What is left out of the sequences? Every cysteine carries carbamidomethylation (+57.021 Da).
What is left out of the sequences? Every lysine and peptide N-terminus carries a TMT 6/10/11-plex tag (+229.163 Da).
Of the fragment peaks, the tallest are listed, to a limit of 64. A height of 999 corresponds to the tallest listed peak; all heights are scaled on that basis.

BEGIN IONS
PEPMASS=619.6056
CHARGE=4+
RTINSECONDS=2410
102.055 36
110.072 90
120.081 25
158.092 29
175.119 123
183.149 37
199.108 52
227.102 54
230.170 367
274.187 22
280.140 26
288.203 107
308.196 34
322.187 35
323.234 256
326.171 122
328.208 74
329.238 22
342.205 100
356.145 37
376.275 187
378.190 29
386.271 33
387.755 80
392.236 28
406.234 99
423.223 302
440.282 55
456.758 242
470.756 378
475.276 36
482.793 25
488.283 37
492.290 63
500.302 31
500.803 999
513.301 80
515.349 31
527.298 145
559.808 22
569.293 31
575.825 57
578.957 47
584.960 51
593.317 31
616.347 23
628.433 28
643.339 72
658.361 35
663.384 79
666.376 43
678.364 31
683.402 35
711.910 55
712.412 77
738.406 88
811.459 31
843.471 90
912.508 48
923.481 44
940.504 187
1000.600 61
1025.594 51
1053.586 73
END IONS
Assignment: RAPEQELPPLDPEEIRK, 99%
Mods: only the fixed ones; Calculated monoisotopic mass: 2474.3899 Da; Precursor mass error: +1.4 ppm; Cleavages seen: 10 of 16; Source protein: Ribonucleoprotein PTB-binding 1 (Raver1, Q9CW46); Location: 30-46; Protein's organism: Mus musculus; Neutral mass: 2474.393 Da
Marked peaks:
376.275 → y1
323.234 → y3 2+
387.755 → y4 2+
1000.600 → y6
500.803 → y6 2+
663.384 → y9 2+
711.910 → y10 2+
386.271 → b1
683.402 → b4
342.205 → b4 2+
811.459 → b5
406.234 → b5 2+
940.504 → b6
470.756 → b6 2+
1053.586 → b7
527.298 → b7 2+
575.825 → b8 2+
738.406 → b11 2+
515.349 → y2-NH3
628.433 → y3-NH3
492.290 → y6-NH3 2+
440.282 → b2-NH3
666.376 → b4-NH3
923.481 → b6-NH3
912.508 → a6
1025.594 → a7
199.108 → int. PE-CO
227.102 → int. PE
308.196 → int. LPP
326.171 → int. PLD
356.145 → int. PEE
423.223 → int. PPLD
102.055 → immonium E
230.170 → whole tag
712.412 → y10 2+ isotope

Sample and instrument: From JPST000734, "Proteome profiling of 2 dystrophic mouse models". Derived from Mus musculus. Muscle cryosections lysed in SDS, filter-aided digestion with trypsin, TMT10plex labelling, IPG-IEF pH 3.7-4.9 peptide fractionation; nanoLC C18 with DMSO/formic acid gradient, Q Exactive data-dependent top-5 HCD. Sample details: strain: C57BL/6 background; material: tibialis anterior muscle; health: mixed: healthy and Duchenne muscular dystrophy models; multiplexed genotypes: wild type, mdx, mdx52 (3 mice each); fraction: IEF fraction 56. For digestion, trypsin was used. Instrument: Q Exactive; fragmentation: HCD.